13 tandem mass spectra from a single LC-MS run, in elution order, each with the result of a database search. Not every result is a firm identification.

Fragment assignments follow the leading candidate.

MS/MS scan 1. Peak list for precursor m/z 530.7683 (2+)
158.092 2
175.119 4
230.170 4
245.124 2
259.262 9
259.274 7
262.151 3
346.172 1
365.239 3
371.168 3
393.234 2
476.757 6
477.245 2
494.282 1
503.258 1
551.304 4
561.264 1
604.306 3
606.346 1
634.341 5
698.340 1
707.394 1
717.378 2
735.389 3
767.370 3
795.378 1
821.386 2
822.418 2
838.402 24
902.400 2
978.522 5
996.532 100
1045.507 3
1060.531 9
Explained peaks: 175.119: y1 +R, 262.151: y2 +S, 393.234: b1 +(tmt)-Y, 494.282: b2 +T, 551.304: b3 +G, 698.340: b4 +M(ox), 158.092: y1-NH3, 245.124: y2-NH3, 346.172: y3-NH3, 503.258: y5-CH4SO, 604.306: y6-CH4SO, 634.341: b4-CH4SO, 735.389: b5-CH4SO, 822.418: b6-CH4SO, 365.239: a1, 1060.531: parent, 230.170: tag ion
Peptide matches:
- (tmt)-YTGM(ox)TSR: highly likely, 90%

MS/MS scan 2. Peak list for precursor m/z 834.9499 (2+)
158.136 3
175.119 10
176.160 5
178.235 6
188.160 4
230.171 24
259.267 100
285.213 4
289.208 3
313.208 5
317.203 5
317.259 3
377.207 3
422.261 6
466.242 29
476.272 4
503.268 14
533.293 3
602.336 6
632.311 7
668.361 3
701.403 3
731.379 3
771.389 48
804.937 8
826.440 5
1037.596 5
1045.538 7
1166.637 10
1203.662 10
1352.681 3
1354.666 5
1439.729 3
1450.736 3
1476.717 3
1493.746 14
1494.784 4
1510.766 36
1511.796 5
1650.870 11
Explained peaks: 175.119: y1 +R, 466.242: y3 +YQ, 1037.596: y6 +VK(tmt)D, 1166.637: y7 +E, 317.203: b1 +(tmt)-S, 503.268: b3 +AD, 632.311: b4 +E, 731.379: b5 +V, 1203.662: b7 +K(tmt)D, 602.336: b7++, 1494.784: b9 +YQ, 289.208: a1, 826.440: parent-NH3++, 701.403: int. DEVK(tmt), 230.171: tag ion
Peptide matches:
- (tmt)-SADEVK(tmt)DYQR: almost certain, 99%

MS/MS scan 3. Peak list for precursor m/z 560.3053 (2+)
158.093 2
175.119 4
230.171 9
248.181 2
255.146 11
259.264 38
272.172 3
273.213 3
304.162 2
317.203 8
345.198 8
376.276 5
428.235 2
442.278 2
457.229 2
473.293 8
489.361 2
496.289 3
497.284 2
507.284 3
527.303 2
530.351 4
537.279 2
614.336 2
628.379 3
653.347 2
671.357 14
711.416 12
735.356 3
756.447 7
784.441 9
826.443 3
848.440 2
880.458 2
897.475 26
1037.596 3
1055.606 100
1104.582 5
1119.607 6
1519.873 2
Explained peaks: 175.119: y1 +R, 272.172: y2 +P, 442.278: y4 +GL, 628.379: y6 +VS, 345.198: b1 +(tmt)-D, 735.356: b5, 848.440: b6 +L, 158.093: y1-NH3, 255.146: y2-NH3, 711.416: y7-CH4SO, 428.235: b2-CH4SO, 527.303: b3-CH4SO, 614.336: b4-CH4SO, 671.357: b5-CH4SO, 784.441: b6-CH4SO, 317.203: a1, 1119.607: parent, 230.171: tag ion
Peptide matches:
- (tmt)-DM(ox)VSGLPR: highly likely, 90%

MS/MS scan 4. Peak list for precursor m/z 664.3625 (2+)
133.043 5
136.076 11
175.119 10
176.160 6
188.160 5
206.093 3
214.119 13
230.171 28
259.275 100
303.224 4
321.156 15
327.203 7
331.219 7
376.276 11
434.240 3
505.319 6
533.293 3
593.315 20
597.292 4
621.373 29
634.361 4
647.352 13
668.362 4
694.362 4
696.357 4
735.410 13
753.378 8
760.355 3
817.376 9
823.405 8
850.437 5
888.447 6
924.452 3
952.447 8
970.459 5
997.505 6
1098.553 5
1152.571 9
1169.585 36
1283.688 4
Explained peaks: 376.276: y1 +K(tmt), 505.319: y2 +E, 634.361: y3 +E, 735.410: y4 +T, 850.437: y5 +D, 997.505: y6 +F, 331.219: b1 +(tmt)-T, 593.315: b3 +FD, 694.362: b4 +T, 823.405: b5 +E, 952.447: b6 +E, 303.224: a1, 924.452: a6, 230.171: tag ion
Peptide matches:
- (tmt)-TFDTEEK(tmt): almost certain, 99%

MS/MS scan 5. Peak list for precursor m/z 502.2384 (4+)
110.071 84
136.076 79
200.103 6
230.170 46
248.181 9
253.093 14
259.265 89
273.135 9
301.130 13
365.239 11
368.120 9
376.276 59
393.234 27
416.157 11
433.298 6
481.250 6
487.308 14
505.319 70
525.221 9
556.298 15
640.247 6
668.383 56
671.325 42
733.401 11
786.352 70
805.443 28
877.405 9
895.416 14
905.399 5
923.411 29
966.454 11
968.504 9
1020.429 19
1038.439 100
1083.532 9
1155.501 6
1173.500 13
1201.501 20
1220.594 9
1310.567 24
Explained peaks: 376.276: y1 +K(tmt), 505.319: y2 +E, 668.383: y3 +Y, 805.443: y4 +H, 968.504: y5 +Y, 1083.532: y6 +D, 1220.594: y7 +H, 393.234: b1 +(tmt)-Y, 556.298: b2 +Y, 671.325: b3 +D, 786.352: b4 +D, 923.411: b5 +H, 1038.439: b6 +D, 1201.501: b7 +Y, 487.308: y2-H2O, 905.399: b5-H2O, 1020.429: b6-H2O, 365.239: a1, 895.416: a5, 1173.500: a7, 253.093: int. DH, 273.135: int. YH-CO, 301.130: int. YH, 368.120: int. DDH, 416.157: int. HDY, 110.071: H immonium, 136.076: Y immonium, 230.170: tag ion
Peptide matches:
- (tmt)-YYDDHDYHYEK(tmt): almost certain, 99%

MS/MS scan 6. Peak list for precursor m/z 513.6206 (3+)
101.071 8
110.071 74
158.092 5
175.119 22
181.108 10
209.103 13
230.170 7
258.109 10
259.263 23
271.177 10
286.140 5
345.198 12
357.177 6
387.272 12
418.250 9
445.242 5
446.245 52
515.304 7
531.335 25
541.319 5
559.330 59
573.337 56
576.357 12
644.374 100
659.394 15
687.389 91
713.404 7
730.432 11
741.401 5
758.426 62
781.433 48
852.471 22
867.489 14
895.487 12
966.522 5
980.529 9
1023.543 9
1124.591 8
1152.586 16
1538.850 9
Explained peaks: 175.119: y1 +R, 387.272: y3 +VL, 573.337: y5 +GE, 644.374: y6 +A, 781.433: y7 +H, 852.471: y8 +A, 980.529: y9 +Q, 345.198: b1 +(tmt)-D, 446.245: b2 +T, 559.330: b3 +I, 687.389: b4 +Q, 758.426: b5 +A, 895.487: b6 +H, 966.522: b7 +A, 1023.543: b8 +G, 1152.586: b9 +E, 158.092: y1-NH3, 271.177: y2-NH3, 541.319: b3-H2O, 741.401: b5-NH3, 418.250: a2, 531.335: a3, 659.394: a4, 730.432: a5, 867.489: a6, 1124.591: a9, 1538.850: parent, 181.108: int. AH-CO, 209.103: int. AH, 258.109: int. AGE, 286.140: int. GEV, 357.177: int. AGEV, 101.071: Q immonium, 110.071: H immonium, 230.170: tag ion
Peptide matches:
- (tmt)-DTIQAHAGEVLR: almost certain, 99%

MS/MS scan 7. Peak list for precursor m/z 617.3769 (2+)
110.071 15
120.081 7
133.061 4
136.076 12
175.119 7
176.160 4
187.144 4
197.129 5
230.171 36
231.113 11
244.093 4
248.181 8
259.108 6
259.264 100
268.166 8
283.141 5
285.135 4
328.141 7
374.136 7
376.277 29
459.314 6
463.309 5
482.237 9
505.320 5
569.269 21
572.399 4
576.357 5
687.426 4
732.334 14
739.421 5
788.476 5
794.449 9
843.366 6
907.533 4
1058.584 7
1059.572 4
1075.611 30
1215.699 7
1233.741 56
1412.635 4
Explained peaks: 376.277: y1 +K(tmt), 463.309: y2 +S, 1233.741: parent, 230.171: tag ion
Peptide matches:
- (tmt)-LEEGISK(tmt): more likely than not, 80%
- (tmt)-LDAEISK(tmt): less likely, 10%

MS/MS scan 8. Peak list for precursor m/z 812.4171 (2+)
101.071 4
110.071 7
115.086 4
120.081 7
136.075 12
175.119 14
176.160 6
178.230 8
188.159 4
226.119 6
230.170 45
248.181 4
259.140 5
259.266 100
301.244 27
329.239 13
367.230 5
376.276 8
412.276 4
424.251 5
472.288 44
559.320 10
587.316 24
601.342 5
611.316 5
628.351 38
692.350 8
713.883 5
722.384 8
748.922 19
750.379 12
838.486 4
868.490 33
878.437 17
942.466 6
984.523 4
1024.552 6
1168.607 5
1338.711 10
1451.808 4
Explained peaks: 175.119: y1 +R, 329.239: b1 +(tmt)-V, 692.350: b4 +M(ox)TD, 259.140: y2-NH3, 472.288: y4-CH4SO, 587.316: y5-CH4SO, 868.490: y8-CH4SO, 412.276: b2-CH4SO, 559.320: b3-H2O, 628.351: b4-CH4SO, 838.486: b6-CH4SO, 1024.552: b8-CH4SO, 301.244: a1, 230.170: tag ion
Peptide matches:
- (tmt)-VM(ox)TDPIADM(ox)LTR: highly likely, 90%

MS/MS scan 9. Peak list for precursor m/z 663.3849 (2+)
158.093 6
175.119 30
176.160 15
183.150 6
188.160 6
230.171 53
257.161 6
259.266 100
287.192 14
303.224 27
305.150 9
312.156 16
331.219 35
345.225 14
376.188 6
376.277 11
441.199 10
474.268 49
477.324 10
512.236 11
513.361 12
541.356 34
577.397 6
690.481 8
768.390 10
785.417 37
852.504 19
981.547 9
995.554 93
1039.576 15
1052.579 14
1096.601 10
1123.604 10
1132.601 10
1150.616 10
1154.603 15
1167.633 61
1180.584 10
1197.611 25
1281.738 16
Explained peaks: 175.119: y1 +R, 345.225: y3 +AV, 474.268: y4 +E, 785.417: y7 +PVD, 995.554: y9 +PI, 331.219: b1 +(tmt)-T, 541.356: b3 +PI, 852.504: b6 +PVD, 981.547: b7 +E, 1052.579: b8 +A, 158.093: y1-NH3, 257.161: y2-NH3, 768.390: y7-NH3, 303.224: a1, 513.361: a3, 312.156: int. PVD, 441.199: int. PVDE, 512.236: int. PVDEA, 230.171: tag ion
Peptide matches:
- (tmt)-TPIPVDEAVR: almost certain, 99%

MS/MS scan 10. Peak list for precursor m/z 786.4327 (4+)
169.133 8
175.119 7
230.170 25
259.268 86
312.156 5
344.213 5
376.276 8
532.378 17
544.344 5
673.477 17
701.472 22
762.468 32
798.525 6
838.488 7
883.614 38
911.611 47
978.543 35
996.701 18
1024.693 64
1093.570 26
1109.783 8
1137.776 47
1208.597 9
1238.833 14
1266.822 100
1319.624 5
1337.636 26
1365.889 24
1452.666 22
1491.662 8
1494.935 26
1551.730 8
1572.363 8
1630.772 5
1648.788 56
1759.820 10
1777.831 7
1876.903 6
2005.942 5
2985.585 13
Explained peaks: 175.119: y1 +R, 532.378: y2 +K(tmt), 762.468: y4 +TE, 978.543: y6 +TD, 1093.570: y7 +D, 1208.597: y8 +D, 1337.636: y9 +E, 1452.666: y10 +D, 1551.730: y11 +V, 1648.788: y12 +P, 1777.831: y13 +E, 1876.903: y14 +V, 2005.942: y15 +E, 344.213: b1 +(tmt)-N, 701.472: b2 +K(tmt), 798.525: b3 +P, 911.611: b4 +I, 1024.693: b5 +L, 1137.776: b6 +L, 1266.822: b7 +E, 1365.889: b8 +V, 1494.935: b9 +E, 1319.624: y9-H2O, 1630.772: y12-H2O, 1759.820: y13-H2O, 673.477: a2, 883.614: a4, 996.701: a5, 1109.783: a6, 1238.833: a7, 312.156: int. PVD, 230.170: tag ion
Peptide matches:
- (tmt)-NK(tmt)PILLEVEPVDEDDTDTEK(tmt)R: almost certain, 99%

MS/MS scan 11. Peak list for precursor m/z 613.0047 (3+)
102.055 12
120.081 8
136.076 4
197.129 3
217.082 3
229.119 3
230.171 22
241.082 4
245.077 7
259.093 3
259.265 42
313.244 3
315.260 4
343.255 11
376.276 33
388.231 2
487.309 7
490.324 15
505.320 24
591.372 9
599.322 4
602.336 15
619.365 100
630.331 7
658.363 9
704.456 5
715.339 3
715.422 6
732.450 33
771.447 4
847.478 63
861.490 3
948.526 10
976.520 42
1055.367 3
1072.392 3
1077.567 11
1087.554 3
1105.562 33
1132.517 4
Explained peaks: 376.276: y1 +K(tmt), 505.320: y2 +E, 861.490: y5 +ELN, 343.255: b1 +(tmt)-L, 490.324: b2 +F, 619.365: b3 +E, 732.450: b4 +I, 847.478: b5 +D, 976.520: b6 +E, 1105.562: b7 +E, 487.309: y2-H2O, 602.336: y3-NH3, 715.422: y4-NH3, 1087.554: b7-H2O, 315.260: a1, 591.372: a3, 704.456: a4, 948.526: a6, 1077.567: a7, 217.082: int. DE-CO, 229.119: int. ID, 241.082: int. EE-H2O, 245.077: int. DE, 259.093: int. EE, 102.055: E immonium, 120.081: F immonium, 230.171: tag ion
Peptide matches:
- (tmt)-LFEIDEELNEK(tmt): almost certain, 99%

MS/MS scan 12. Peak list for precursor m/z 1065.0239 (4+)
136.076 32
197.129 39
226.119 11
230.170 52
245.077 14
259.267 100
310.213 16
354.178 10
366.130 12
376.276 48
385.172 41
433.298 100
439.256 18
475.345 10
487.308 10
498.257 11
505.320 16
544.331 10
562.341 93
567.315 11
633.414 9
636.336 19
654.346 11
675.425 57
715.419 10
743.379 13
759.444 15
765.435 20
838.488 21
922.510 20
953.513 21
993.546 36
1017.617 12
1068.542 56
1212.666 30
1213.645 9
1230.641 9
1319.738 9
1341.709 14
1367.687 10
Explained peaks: 376.276: y1 +K(tmt), 505.320: y2 +E, 765.435: y4 +PY, 759.444: b5, 922.510: b6 +Y, 993.546: b7 +A, 487.308: y2-H2O, 136.076: Y immonium, 230.170: tag ion
Peptide matches:
- (tmt)-TVSELYAPINGTVVEVNEDLDDSPEFVNESPYEK(tmt): about even, 60%

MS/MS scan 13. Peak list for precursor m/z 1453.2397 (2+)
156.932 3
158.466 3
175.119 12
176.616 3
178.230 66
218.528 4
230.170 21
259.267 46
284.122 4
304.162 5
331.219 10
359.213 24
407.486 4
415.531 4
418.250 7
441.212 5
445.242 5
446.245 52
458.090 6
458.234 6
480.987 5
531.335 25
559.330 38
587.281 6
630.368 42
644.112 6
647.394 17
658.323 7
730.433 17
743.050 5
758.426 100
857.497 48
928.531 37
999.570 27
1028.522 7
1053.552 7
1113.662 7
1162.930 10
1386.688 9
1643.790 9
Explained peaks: 175.119: y1 +R, 304.162: y2 +E, 359.213: b1 +(tmt)-E, 446.245: b2 +S, 559.330: b3 +I, 630.368: b4 +A, 758.426: b5 +Q, 857.497: b6 +V, 928.531: b7 +A, 999.570: b8 +A, 458.234: y4-CH4SO, 587.281: y5-CH4SO, 331.219: a1, 418.250: a2, 531.335: a3, 730.433: a5, 230.170: tag ion
Peptide matches:
- (tmt)-ESIAQVAAISAADEEVGSLIAEAM(ox)ER: highly likely, 90%

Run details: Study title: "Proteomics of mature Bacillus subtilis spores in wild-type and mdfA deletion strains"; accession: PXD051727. Sample source (organism): Bacillus subtilis PY79. Sample conditions: strain: PY79; material: mature spores; extract: high pH reversed-phase peptide fraction; fraction: 2. Protease for the digest: trypsin. Measured on Orbitrap Fusion.